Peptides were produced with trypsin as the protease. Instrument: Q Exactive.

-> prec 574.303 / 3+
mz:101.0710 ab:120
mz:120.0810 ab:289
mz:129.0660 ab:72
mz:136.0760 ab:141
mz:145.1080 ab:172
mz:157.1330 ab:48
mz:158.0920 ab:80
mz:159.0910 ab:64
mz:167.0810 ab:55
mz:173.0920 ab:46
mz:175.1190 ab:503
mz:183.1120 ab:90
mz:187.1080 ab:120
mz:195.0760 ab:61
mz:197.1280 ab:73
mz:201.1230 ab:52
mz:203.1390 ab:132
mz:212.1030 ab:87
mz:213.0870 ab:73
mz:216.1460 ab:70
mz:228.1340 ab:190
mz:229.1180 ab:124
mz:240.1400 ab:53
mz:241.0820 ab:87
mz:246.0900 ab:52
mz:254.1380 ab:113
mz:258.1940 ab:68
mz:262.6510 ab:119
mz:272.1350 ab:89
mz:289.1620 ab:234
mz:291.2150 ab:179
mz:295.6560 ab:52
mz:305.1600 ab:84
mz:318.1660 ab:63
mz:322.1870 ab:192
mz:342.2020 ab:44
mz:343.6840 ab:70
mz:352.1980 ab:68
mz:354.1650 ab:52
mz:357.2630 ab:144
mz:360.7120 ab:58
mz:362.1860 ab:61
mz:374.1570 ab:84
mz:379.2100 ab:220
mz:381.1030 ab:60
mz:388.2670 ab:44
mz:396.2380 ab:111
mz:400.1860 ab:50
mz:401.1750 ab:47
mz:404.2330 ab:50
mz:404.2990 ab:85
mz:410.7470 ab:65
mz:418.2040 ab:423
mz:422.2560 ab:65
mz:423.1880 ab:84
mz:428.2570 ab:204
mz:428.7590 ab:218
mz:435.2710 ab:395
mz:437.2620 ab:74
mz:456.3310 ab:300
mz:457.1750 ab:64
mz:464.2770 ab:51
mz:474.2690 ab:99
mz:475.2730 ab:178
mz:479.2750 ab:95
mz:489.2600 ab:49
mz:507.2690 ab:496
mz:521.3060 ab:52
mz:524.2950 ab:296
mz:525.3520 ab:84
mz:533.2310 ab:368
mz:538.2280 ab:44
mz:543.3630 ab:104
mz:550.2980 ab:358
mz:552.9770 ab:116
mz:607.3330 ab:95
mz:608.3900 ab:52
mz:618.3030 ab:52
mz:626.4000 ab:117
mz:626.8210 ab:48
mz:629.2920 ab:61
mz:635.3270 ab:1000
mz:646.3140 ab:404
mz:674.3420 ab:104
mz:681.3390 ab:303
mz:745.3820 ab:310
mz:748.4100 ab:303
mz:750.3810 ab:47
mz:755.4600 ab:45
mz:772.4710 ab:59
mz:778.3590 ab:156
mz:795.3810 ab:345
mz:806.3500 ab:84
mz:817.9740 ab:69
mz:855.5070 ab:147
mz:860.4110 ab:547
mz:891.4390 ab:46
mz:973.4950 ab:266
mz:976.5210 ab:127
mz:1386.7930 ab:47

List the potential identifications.
[iTRAQ4plex]-AYQQILDVLDENR
Confidence in the match: very strong

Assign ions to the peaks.
101.0710 imm(Q), 136.0760 imm(Y), 145.1080 cleaved tag, 158.0920 y1-NH3, 175.1190 y1, 201.1230 int LD-CO, 216.1460 b1, 229.1180 int LD, 272.1350 y2-NH3, 289.1620 y2, 342.2020 int ILD, 379.2100 b2, 401.1750 y3-NH3, 418.2040 y3, 479.2750 a3, 489.2600 b3-H2O, 507.2690 b3, 533.2310 y4, 607.3330 a4, 618.3030 b4-NH3, 629.2920 y5-NH3, 635.3270 b4, 646.3140 y5, 745.3820 y6, 748.4100 b5, 860.4110 y7, 973.4950 y8, 976.5210 b7